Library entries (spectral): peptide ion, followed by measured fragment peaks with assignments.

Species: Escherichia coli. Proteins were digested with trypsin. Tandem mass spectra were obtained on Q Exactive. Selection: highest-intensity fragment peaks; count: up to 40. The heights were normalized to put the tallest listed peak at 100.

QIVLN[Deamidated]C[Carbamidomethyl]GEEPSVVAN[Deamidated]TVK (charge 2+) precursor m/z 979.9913
147.113 14 y1+
185.165 13 int(IV-CO)
196.144 15
197.128 27
213.159 8 int(IV)
214.155 90 a2+
224.139 22 b2-H2O+
242.150 100 b2+
246.181 9 y2+
248.070 11 int(N[Deamidated]C[Carbamidomethyl]-CO)
258.108 11
276.064 11 int(N[Deamidated]C[Carbamidomethyl])
296.196 8
323.207 34 b3-H2O+
324.189 31 b3-NH3+
341.218 68 b3+
347.227 14 y3+
389.148 11 int(LN[Deamidated]C[Carbamidomethyl])
436.293 11 b4-H2O+
437.278 10 b4-NH3+
454.305 12 b4+
462.129 8 int(N[Deamidated]C[Carbamidomethyl]GE)
462.255 12 y4+
469.191 9
533.294 26 y5+
551.325 9 b5-H2O+
591.171 9
632.363 24 y6+
864.430 19
915.516 68 y9+
963.495 14
1044.568 23 y10+
1076.583 12
1147.625 14
1230.620 42 y12+
1275.683 8
1390.655 20 y13+
1505.682 52 y14+
1618.764 32 y15+
1717.822 13 y16+
Estimated probability: 99%

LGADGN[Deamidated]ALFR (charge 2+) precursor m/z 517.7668
86.097 100 imm. L/I
101.071 6 int(GA-CO)
129.066 5 int(GA)
143.117 8 a2+
147.113 1
159.077 1 int(AD-CO)
171.113 32 b2+
175.119 7 y1+
187.071 2 int(AD)
197.129 2
242.149 5 b3+
244.092 2 int(GAD)
322.188 3 y2+
357.175 1 b4+
435.272 4 y3+
506.309 14 y4+
621.334 5 y5+
678.358 14 y6+
793.382 10 y7+
864.428 6 y8+
921.439 16 y9+
Estimated probability: 99%

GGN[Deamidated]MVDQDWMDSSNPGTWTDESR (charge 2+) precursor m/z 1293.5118
203.121 5
230.077 12 b3+
244.093 3 int(DQ)
262.151 24 y2+
285.119 21
359.119 6 int(DQD)
361.117 10 b4+
384.187 4
391.194 24 y3+
413.148 3
432.188 6 a5+
460.186 12 b5+
506.221 5 y4+
607.268 18 y5+
793.353 25 y6+
818.300 5 b8+
894.385 12 y7+
951.413 6 y8+
1048.468 100 y9+
1162.507 19 y10+
1249.551 13 y11+
1336.565 20 y12+
1451.599 25 y13+
1538.533 4 b14+
1582.651 24 y14+
1583.626 18
1768.716 14 y15+
1883.759 10 y16+
1884.735 5
2126.834 12 y18+
Estimated probability: 95%